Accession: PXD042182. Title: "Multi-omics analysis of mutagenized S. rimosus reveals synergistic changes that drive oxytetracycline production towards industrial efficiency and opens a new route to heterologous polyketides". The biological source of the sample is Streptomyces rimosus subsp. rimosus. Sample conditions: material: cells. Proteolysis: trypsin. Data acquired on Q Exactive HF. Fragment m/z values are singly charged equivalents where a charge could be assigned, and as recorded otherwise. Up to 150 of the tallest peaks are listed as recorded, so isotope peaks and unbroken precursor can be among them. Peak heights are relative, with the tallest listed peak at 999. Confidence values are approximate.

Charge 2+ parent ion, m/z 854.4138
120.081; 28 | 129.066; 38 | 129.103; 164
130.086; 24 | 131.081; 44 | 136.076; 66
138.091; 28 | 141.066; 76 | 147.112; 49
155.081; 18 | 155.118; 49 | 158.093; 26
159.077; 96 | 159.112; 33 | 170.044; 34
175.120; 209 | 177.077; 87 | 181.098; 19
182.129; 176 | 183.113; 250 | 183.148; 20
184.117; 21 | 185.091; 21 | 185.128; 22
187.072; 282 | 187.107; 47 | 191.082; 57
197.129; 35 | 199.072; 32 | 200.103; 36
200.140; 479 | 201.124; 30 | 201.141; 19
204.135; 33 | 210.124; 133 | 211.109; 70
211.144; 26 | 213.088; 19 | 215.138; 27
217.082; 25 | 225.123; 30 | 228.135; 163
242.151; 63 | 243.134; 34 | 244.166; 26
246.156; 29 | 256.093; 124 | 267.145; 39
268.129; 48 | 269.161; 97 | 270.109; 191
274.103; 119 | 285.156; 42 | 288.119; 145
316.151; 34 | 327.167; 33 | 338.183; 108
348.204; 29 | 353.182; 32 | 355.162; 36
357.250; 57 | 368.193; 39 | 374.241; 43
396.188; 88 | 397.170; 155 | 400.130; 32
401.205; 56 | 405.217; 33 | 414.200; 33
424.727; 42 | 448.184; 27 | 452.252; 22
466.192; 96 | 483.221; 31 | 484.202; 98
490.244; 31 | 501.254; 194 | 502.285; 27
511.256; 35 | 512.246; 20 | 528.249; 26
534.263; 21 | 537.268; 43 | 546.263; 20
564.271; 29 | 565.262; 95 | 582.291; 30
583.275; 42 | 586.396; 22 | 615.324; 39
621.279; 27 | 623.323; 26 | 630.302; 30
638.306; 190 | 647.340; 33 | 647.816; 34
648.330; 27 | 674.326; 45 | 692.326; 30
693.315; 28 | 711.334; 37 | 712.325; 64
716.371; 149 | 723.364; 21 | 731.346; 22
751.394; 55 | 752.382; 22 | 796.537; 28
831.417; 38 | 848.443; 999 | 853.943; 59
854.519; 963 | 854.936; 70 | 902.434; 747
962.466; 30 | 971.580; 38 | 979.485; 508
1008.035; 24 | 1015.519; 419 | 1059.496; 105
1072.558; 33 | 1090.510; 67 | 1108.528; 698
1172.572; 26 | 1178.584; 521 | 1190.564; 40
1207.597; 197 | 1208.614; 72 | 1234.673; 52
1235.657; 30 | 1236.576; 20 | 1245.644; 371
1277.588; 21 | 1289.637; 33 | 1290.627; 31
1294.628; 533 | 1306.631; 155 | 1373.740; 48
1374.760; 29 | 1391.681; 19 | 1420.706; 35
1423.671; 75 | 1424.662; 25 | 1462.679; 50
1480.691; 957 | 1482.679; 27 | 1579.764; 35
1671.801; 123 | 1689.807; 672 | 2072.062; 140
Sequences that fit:
  QVGESVEMPLHYYR (prob. 99%)
Mods: none | Chemical formula: C76H114N20O23S | Share of listed intensity explained: 45% | Backbone bonds with an ion: 11 of 13 | Protein match: UDP-glucose 4-epimerase (galE3, A0ABY3Z6Q0) | Protein positions: 78-91 | Species: Streptomyces rimosus | Measured neutral mass: 1706.813 Da
Peak identities: 848.443 y6 | 1480.691 y12 | 1108.528 y8 | 1294.628 y10 | 979.485 y7 | 200.140 a2 | 187.072 internal GE | 175.120 y1 | 638.306 y4 | 228.135 b2 | 397.170 b4-NH3 | 210.124 b2-H2O | 256.093 internal GES-H2O | 274.103 internal GES | 338.183 y2 | 484.202 b5-NH3 | 159.077 internal GE-CO | 396.188 b4-H2O | 1423.671 y11 | 211.109 b2-NH3 | 1090.510 y8-H2O | 136.076 imm(Y) | 751.394 y5 | 1462.679 y12-H2O | 268.129 b3-NH3 | 187.107 internal SV | 583.275 b6-NH3 | 285.156 b3 | 1190.564 b11-NH3 | 267.145 b3-H2O | 831.417 y6-NH3 | 711.334 b7-H2O | 1579.764 y13 | 647.816 y10++ | 316.151 internal ESV | 414.200 b4 | 159.112 internal SV-CO | 199.072 internal ES-H2O | 483.221 b5-H2O | 490.244 y7++ | 582.291 b6-H2O | 962.466 y7-NH3 | 348.204 internal PLH | 621.279 y4-NH3 | 158.093 y1-NH3 | 211.144 internal PL | 217.082 internal ES | 183.148 internal PL-CO | 201.141 a2 M+1